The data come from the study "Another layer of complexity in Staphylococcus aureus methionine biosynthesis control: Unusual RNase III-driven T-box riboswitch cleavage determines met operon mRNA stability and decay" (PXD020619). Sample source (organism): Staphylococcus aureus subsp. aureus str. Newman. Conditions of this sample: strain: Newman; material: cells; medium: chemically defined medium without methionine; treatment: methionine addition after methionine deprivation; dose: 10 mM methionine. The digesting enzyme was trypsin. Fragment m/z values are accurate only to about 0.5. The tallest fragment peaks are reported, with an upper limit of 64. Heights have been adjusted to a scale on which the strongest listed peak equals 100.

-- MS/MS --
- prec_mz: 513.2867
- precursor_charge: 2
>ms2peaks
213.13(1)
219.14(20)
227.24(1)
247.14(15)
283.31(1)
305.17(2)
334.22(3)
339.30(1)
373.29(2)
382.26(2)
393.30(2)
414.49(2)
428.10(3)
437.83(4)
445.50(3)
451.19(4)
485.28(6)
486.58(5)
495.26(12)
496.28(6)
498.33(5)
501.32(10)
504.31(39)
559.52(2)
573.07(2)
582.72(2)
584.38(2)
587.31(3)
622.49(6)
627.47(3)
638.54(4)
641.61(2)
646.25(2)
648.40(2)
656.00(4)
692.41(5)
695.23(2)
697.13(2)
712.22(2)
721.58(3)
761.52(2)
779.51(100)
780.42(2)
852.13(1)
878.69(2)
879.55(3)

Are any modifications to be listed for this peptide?
No reportable modification.

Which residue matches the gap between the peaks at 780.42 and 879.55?
Spacing 99.13 -> valine (V), residue mass 99.07.

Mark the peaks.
{"219.14": "a2", "247.14": "b2", "334.22": "b3", "393.30": "y3", "692.41": "y6", "761.52": "y7-H2O", "779.51": "y7", "780.42": "b7", "879.55": "b8"}

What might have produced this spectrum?
FVSGLEFVK
How sure: 99%
Not ruled out: nothing close

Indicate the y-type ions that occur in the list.
y3, y6 and y7.

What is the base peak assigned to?
It is y7 at m/z 779.51: the last 7 residues (SGLEFVK), charge 1+.